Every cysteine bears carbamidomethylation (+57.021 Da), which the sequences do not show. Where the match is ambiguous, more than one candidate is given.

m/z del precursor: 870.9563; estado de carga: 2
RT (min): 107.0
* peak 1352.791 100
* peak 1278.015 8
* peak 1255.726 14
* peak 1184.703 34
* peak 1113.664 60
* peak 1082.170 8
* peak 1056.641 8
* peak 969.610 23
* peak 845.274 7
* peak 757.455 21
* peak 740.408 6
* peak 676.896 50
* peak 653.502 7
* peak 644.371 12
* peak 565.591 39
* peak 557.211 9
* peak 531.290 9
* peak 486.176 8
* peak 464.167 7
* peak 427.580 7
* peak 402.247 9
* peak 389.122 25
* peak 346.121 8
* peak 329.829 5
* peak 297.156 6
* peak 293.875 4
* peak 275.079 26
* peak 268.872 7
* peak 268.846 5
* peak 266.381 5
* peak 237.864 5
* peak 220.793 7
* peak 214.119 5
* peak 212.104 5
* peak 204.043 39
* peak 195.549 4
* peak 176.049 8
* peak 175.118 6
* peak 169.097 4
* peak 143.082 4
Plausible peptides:
- (carb)-CANPAAGSVILLENLR, 99%
Modifications: carbamylation on the N-terminus | Precursor mass error: -0.5 ppm | Observed mass: 1739.898 Da | Residues whose order the peaks leave open: V9-I10, N14-L15
Peak assignments:
* peak 1352.791 100 <y13>
* peak 1278.015 8 <?>
* peak 1255.726 14 <y12>
* peak 1184.703 34 <y11>
* peak 1113.664 60 <y10>
* peak 1082.170 8 <?>
* peak 1056.641 8 <y9>
* peak 969.610 23 <y8>
* peak 845.274 7 <?>
* peak 757.455 21 <y6>
* peak 740.408 6 <?>
* peak 676.896 50 <y13(2+)>
* peak 653.502 7 <?>
* peak 644.371 12 <y5>
* peak 565.591 39 <?>
* peak 557.211 9 <b5>
* peak 531.290 9 <y4>
* peak 486.176 8 <b4>
* peak 464.167 7 <?>
* peak 427.580 7 <?>
* peak 402.247 9 <y3>
* peak 389.122 25 <b3>
* peak 346.121 8 <?>
* peak 329.829 5 <?>
* peak 297.156 6 <internal PAAG>
* peak 293.875 4 <?>
* peak 275.079 26 <b2>
* peak 268.872 7 <?>
* peak 268.846 5 <?>
* peak 266.381 5 <?>
* peak 237.864 5 <?>
* peak 220.793 7 <?>
* peak 214.119 5 <?>
* peak 212.104 5 <internal NP>
* peak 204.043 39 <b1>
* peak 195.549 4 <?>
* peak 176.049 8 <a1>
* peak 175.118 6 <y1>
* peak 169.097 4 <internal PA>
* peak 143.082 4 <internal AA>

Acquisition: Material from Homo sapiens was analysed. Sample conditions: strain: NB4; material: cells; medium: RPMI-1640; method: label-free nanoLC-MS/MS, Q Exactive, Top10 HCD. Fragmentation type: HCD.